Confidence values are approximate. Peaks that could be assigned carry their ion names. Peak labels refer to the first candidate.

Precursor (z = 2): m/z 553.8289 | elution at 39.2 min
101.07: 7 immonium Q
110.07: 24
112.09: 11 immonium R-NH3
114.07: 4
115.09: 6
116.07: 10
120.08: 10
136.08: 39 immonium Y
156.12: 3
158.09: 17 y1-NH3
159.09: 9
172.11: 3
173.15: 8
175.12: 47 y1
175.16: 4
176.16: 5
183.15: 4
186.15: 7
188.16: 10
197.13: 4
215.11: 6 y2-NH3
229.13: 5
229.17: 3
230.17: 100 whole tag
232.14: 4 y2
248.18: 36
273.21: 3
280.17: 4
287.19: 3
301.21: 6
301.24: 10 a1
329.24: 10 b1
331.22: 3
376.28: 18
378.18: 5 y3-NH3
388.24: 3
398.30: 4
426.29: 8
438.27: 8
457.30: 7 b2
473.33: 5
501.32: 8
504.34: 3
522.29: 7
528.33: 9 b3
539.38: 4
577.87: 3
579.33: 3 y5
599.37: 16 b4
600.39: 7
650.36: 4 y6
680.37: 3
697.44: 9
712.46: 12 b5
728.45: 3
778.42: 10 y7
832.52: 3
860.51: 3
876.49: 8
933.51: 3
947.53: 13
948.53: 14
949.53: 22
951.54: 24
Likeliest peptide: (tmt)-VQAALYGR (firm, 99%)
Elemental formula: C47[13C]4H84N13[15N]O13
Explained intensity: 47%

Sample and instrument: Organism(s): Oreochromis niloticus niloticus. Proteins were cut into peptides with trypsin. The instrument was Q Exactive, and the fragmentation method was HCD.